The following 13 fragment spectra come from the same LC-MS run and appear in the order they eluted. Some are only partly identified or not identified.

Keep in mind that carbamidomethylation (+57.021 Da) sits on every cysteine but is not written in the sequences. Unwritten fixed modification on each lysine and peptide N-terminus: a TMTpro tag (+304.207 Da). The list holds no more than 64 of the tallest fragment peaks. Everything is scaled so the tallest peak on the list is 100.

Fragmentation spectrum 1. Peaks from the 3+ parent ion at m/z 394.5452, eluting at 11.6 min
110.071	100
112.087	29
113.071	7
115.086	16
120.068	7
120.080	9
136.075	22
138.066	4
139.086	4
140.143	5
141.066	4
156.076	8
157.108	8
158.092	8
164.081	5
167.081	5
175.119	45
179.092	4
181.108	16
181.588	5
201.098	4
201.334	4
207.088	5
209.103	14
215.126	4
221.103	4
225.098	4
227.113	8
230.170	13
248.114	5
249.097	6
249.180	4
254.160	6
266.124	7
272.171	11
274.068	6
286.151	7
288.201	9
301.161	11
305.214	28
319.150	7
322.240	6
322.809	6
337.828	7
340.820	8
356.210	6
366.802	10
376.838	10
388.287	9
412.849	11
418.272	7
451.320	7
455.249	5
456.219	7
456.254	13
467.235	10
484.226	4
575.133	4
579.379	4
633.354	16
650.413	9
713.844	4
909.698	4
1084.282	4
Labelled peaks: -
Peptide call: unidentified
Measured neutral mass: 1180.614 Da

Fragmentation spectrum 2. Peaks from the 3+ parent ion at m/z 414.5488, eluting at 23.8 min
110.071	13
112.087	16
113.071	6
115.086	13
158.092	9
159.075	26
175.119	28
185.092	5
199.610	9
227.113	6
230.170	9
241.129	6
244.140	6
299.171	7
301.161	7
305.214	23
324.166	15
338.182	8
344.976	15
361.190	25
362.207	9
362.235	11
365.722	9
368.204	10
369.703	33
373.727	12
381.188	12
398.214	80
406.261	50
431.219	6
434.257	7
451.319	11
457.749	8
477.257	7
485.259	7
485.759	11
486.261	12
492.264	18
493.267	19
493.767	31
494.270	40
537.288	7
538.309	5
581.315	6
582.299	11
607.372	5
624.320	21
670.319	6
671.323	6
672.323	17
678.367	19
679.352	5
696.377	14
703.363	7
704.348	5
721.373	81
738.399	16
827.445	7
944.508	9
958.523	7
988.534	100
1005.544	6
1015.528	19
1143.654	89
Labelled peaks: -
Peptide call: no confident match
Measured neutral mass: 1240.625 Da

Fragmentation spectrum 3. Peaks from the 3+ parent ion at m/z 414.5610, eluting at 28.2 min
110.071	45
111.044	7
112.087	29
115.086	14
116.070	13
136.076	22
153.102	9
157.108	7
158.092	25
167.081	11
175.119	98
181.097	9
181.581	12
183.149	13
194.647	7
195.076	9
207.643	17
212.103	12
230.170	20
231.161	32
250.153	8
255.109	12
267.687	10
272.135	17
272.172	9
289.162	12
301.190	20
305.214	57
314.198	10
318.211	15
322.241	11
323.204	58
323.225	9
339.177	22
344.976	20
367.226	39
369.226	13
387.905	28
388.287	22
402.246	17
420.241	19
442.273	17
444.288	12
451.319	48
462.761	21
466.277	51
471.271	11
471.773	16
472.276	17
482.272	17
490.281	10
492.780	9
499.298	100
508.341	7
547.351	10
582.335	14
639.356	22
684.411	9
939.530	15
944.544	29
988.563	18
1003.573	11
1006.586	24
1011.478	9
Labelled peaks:
ion	m/z
y1	175.12
y2	289.16
y3	402.25
y4	499.30
y4 2+	250.15
b1 2+	231.16
y1-H2O	157.11
y1-NH3	158.09
y2-NH3	272.14
y4-NH3	482.27
y5-H3PO4	582.34
b3-H3PO4 2+	323.20
Imm-R-NH3	112.09
cleaved tag	305.21
Peptide call: RTT(+79.97)PLNR
Est. probability: 85%
Species: Mus musculus | Measured neutral mass: 1240.661 Da

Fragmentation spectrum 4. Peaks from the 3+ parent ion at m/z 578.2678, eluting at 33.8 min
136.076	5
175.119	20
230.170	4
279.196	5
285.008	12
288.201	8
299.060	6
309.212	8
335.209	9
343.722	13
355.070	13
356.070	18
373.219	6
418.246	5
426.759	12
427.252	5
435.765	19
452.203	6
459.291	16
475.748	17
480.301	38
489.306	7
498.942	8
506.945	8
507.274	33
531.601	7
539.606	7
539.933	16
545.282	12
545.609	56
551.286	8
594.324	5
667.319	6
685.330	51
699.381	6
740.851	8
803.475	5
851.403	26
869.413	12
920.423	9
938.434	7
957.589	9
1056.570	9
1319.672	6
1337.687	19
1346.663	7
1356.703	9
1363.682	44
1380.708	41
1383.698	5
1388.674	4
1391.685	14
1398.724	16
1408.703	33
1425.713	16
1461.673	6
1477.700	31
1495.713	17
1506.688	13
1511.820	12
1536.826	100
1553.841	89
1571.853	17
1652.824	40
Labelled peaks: -
Peptide call: not identified
Measured neutral mass: 1731.782 Da

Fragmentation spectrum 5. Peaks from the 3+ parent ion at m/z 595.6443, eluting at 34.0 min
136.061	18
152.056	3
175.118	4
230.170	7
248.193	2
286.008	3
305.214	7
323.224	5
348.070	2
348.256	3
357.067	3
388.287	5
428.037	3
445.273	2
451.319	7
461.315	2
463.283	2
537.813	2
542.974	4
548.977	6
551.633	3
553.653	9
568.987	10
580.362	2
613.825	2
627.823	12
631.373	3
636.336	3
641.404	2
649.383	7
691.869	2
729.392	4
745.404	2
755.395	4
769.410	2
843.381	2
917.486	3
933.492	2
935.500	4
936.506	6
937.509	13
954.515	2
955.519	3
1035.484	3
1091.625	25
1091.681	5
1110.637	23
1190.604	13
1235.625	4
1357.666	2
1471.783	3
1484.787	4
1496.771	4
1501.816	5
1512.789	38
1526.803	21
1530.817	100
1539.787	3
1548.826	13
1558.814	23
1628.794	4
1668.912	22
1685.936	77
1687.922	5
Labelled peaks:
ion	m/z
y1	451.32
y2	580.36
b1	461.32
y7-H3PO4 2+	613.83
cleaved tag	305.21
Peptide call: RYS(+79.97)EREEK
Est. probability: 30%
Other contenders: RY(+79.97)SEREEK 15%
Localization is not certain.
Measured neutral mass: 1783.911 Da

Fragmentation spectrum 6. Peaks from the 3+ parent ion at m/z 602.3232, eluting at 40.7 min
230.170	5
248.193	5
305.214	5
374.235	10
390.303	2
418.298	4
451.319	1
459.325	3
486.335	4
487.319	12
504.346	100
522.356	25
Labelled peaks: -
Peptide call: none found
Measured neutral mass: 1803.948 Da

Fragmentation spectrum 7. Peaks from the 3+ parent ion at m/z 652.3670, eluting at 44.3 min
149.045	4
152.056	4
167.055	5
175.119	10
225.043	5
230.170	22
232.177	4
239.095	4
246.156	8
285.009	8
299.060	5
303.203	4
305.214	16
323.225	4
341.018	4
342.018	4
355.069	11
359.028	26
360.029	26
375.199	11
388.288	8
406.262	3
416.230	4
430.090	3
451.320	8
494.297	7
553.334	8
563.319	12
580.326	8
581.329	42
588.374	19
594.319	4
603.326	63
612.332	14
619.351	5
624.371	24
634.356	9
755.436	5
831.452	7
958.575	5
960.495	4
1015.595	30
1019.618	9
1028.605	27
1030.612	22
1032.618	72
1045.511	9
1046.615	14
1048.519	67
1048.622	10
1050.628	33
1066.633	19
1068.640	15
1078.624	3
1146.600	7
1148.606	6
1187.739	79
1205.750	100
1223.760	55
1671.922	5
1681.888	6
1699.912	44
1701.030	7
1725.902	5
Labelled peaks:
ion	m/z
y1	175.12
y2	246.16
y5	603.33
b7 2+	563.32
b3-H3PO4	588.37
cleaved tag	305.21
Peptide call: S(+79.97)LTGLIRNLSRNAR
Est. probability: 35%
Other contenders: SLT(+79.97)GLIRNLSRNAR 20%
Localization is not certain.
Measured neutral mass: 1954.079 Da

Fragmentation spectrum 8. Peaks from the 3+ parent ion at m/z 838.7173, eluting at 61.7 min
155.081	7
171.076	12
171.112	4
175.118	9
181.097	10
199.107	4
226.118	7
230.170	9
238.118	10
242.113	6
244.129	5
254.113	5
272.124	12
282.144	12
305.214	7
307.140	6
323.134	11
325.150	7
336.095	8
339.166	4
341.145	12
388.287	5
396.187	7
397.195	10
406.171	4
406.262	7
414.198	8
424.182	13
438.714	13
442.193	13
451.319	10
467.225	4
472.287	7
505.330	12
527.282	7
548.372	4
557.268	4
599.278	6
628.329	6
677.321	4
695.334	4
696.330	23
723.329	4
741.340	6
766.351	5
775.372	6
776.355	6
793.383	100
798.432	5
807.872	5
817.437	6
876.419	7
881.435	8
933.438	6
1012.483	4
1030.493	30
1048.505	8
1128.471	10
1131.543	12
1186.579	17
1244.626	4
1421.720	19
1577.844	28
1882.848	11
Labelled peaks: -
Peptide call: no reliable match
Measured neutral mass: 2513.130 Da

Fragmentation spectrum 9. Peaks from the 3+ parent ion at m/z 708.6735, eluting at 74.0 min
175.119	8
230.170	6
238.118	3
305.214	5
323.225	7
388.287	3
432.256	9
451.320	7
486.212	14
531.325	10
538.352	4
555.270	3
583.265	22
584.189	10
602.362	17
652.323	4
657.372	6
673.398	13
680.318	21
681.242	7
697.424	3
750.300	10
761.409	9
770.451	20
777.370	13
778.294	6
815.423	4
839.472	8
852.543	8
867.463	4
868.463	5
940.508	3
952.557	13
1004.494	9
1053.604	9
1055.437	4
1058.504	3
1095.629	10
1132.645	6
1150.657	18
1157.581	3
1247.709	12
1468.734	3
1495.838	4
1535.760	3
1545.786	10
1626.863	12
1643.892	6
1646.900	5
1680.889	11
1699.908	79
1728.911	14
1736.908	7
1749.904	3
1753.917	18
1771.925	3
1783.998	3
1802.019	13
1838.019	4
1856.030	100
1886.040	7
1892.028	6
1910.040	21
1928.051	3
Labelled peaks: -
Peptide call: none found
Measured neutral mass: 2122.999 Da

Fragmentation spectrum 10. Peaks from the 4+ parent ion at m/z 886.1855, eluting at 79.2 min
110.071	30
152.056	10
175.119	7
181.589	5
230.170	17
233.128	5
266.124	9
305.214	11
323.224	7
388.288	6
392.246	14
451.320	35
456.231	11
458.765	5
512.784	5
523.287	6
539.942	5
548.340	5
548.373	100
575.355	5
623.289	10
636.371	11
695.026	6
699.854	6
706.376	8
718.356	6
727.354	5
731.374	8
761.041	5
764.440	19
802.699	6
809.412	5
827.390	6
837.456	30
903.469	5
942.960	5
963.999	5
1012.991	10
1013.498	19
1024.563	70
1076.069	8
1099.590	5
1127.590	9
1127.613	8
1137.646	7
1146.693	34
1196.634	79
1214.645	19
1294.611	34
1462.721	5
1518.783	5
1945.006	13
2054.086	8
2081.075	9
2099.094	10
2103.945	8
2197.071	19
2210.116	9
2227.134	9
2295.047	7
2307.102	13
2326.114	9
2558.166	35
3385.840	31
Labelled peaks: -
Peptide call: unidentified
Measured neutral mass: 3540.713 Da

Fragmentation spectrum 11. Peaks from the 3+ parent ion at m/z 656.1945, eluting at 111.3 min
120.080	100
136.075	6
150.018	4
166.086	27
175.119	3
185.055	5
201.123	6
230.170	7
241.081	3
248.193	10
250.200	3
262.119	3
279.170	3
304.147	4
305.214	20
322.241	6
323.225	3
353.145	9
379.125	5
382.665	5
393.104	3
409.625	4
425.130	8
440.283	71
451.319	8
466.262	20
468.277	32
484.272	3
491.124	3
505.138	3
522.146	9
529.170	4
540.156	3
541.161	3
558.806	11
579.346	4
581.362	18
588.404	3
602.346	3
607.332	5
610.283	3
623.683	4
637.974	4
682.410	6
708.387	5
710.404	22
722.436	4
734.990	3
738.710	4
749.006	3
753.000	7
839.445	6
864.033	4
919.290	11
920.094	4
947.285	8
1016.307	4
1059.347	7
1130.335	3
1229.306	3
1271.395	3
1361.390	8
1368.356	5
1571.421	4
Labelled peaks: -
Peptide call: none found
Measured neutral mass: 1965.562 Da

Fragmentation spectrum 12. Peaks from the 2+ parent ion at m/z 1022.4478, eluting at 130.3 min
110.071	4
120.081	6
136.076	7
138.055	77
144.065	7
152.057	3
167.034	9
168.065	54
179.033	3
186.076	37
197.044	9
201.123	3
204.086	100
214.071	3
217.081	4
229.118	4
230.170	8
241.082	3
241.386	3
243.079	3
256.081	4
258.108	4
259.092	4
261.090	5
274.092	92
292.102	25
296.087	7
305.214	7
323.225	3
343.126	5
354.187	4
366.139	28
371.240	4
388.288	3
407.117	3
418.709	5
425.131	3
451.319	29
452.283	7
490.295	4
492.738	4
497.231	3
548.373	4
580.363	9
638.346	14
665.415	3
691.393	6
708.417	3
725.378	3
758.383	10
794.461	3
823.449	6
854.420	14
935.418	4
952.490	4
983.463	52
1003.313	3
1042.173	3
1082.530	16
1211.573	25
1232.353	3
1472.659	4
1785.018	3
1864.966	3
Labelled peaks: -
Peptide call: unknown
Measured neutral mass: 2042.881 Da

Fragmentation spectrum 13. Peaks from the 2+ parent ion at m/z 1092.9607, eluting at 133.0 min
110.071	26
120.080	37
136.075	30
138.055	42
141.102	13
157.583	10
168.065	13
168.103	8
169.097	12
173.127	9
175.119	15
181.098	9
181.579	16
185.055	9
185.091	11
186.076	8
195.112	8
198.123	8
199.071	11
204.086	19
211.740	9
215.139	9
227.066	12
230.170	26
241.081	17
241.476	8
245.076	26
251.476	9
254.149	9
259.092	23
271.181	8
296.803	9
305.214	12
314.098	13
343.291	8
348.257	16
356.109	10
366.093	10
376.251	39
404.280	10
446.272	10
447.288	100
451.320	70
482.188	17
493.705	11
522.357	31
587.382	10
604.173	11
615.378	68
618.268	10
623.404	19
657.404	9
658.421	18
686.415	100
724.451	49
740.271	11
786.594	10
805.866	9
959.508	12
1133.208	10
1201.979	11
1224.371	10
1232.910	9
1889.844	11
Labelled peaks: -
Peptide call: not identified
Measured neutral mass: 2183.907 Da

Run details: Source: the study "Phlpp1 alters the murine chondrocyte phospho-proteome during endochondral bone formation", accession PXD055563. organism=Mus musculus. Recorded for this sample: material: chondrocytes; extract: phosphopeptide enriched (Fe-NTA); fraction: 04. Proteolysis was carried out with trypsin. Tandem mass spectra were obtained on Orbitrap Fusion Lumos.